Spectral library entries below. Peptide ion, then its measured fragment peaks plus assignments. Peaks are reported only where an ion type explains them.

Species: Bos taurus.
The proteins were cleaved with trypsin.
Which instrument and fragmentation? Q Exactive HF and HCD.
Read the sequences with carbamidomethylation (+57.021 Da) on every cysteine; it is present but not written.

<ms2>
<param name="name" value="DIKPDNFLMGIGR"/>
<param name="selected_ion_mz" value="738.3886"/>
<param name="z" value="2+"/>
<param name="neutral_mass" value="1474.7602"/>
<peak_mz>120.081 175.120 201.123 229.120 560.282 587.285 615.820 624.327 646.368 665.337 907.476 1022.499 1119.558</peak_mz>
<intensity>112 96 243 48 57 43 48 128 44 68 121 50 1000</intensity>
<ann>"imm. F" "y1" "a2" "b2" "y10²⁺" "int(PDNFL)" "y11-NH3²⁺" "y11²⁺" "y6" "b6-H2O" "y8" "y9" "y10"</ann>
</ms2>
Match confidence: very strong

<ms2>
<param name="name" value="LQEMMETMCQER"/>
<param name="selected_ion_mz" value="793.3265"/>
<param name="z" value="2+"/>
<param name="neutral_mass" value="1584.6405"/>
<peak_mz>175.119 225.126 242.150 371.194 432.221 592.246 723.298 824.341 953.380 1084.412 1344.503</peak_mz>
<intensity>674 277 626 471 196 179 224 488 616 585 1000</intensity>
<ann>"y1" "b2-NH3" "b2" "b3" "y3" "y4" "y5" "y6" "y7" "y8" "y10"</ann>
</ms2>
Match confidence: very strong

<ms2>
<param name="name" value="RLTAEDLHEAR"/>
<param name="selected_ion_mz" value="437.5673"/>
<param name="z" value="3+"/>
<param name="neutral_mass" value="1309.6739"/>
<peak_mz>110.071 175.119 246.155 256.632 313.175 375.197 442.279 512.255 571.318 669.320 686.346 799.426</peak_mz>
<intensity>583 609 268 658 265 369 117 354 105 100 1000 180</intensity>
<ann>"imm. H" "y1" "y2" "y4²⁺" "y5²⁺" "y3" "b4" "y4" "b5" "b6-NH3" "b6" "b7"</ann>
</ms2>
Match confidence: very strong

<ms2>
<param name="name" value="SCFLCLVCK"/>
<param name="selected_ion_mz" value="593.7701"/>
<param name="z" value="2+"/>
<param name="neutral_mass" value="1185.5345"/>
<peak_mz>120.081 129.102 133.044 147.113 220.074 248.070 307.143 395.139 406.211 421.191 519.295 679.325 792.409 939.478</peak_mz>
<intensity>1000 174 245 215 319 925 935 220 345 315 208 595 507 604</intensity>
<ann>"imm. F" "y1-H2O" "imm. C(cam)" "y1" "a2" "b2" "y2" "b3" "y3" "int(CFL)" "y4" "y5" "y6" "y7"</ann>
</ms2>
Match confidence: very strong